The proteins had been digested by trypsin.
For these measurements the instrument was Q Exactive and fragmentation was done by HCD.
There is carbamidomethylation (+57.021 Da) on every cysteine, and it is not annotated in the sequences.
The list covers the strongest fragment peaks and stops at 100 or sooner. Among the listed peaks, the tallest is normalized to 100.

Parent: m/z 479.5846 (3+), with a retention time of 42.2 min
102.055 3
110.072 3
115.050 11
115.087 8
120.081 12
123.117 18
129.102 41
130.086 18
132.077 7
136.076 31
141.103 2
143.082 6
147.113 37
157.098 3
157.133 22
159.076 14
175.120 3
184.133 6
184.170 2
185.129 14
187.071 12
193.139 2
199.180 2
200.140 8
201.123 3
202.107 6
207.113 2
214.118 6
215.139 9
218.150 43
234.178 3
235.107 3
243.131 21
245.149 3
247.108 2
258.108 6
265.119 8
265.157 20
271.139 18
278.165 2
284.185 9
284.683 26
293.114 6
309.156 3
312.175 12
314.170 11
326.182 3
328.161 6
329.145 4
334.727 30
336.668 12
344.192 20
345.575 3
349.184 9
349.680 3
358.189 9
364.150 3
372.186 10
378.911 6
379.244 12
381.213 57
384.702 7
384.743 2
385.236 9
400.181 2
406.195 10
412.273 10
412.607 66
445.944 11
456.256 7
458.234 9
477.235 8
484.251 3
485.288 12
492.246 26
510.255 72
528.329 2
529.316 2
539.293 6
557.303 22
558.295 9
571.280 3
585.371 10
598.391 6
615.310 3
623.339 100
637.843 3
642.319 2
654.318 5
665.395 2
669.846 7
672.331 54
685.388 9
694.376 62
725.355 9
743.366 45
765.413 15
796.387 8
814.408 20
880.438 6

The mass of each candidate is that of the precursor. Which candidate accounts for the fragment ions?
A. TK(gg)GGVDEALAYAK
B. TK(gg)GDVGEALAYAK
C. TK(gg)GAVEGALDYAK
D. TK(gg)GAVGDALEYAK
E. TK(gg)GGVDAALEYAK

E, that is, TK(gg)GGVDAALEYAK.

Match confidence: 99%
Ions assigned:
102.055,imm(E)
115.050,int(GG)
115.087,int(AA-CO)
129.102,y1-H2O
130.086,y1-NH3
136.076,imm(Y)
143.082,int(AA)
147.113,y1
157.098,int(GV)
157.133,int(AL-CO)
159.076,int(DA-CO)
185.129,int(AL)
187.071,int(DA)
200.140,y2-H2O
201.123,y2-NH3
207.113,int(YA-CO)
214.118,int(GGV)
215.139,int(LE-CO)
218.150,y2
235.107,int(YA)
243.131,int(LE)
258.108,int(DAA)
265.119,int(EY-CO)
293.114,int(EY)
312.175,y5++
314.170,int(ALE)
326.182,b2-H2O
329.145,int(GGVD)
336.668,b6++
344.192,b2
364.150,int(EYA)
372.186,b7++
381.213,y3
406.195,int(LEY)
456.256,int(K(gg)GGV)
458.234,b4
477.235,int(ALEY)
492.246,y4-H2O
510.255,y4
539.293,b5-H2O
557.303,b5
623.339,y5
654.318,b6-H2O
672.331,b6
694.376,y6
725.355,b7-H2O
743.366,b7
765.413,y7
796.387,b8-H2O
814.408,b8
880.438,y8